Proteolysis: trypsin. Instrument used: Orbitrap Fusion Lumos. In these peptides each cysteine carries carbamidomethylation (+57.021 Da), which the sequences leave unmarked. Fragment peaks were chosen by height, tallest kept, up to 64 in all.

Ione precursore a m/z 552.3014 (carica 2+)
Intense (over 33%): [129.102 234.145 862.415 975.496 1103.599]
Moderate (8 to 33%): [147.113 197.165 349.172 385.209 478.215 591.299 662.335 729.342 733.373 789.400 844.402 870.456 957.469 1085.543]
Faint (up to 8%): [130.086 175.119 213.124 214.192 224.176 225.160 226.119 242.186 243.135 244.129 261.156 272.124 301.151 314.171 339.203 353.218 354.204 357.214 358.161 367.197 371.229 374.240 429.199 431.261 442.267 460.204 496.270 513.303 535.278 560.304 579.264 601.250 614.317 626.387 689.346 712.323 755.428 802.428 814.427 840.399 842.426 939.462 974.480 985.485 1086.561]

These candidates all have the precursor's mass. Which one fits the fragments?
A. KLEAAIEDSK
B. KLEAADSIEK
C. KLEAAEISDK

The peptide is KLEAAIEDSK (A). Compare the matched b and y ions: 16 for A, 11 for B and 13 for C.

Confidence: confident
Labelled peaks:
m/z 147.113: y1+
m/z 234.145: y2+
m/z 349.172: y3+
m/z 478.215: y4+
m/z 591.299: y5+
m/z 662.335: y6+
m/z 733.373: y7+
m/z 862.415: y8+
m/z 975.496: y9+
m/z 242.186: b2+
m/z 371.229: b3+
m/z 442.267: b4+
m/z 513.303: b5+
m/z 626.387: b6+
m/z 755.428: b7+
m/z 870.456: b8+
m/z 129.102: y1-H2O+
m/z 130.086: y1-NH3+
m/z 460.204: y4-H2O+
m/z 844.402: y8-H2O+
m/z 224.176: b2-H2O+
m/z 225.160: b2-NH3+
m/z 353.218: b3-H2O+
m/z 354.204: b3-NH3+
m/z 214.192: a2+
m/z 1103.599: p+
m/z 243.135: int(LE)
m/z 272.124: int(EAA)
m/z 314.171: int(LEA)
m/z 358.161: int(IED)
m/z 385.209: int(LEAA)
m/z 429.199: int(AIED)
Probably co-isolated: KGDLEADINK, charge 2, m/z 551.79; its peaks: y2+ 261.156, b3+ 301.151, y3+ 374.240, y5+ 560.304, b6+ 614.317, y6+ 689.346, b7+ 729.342, y7+ 802.428, b8+ 842.426, y9+ 974.480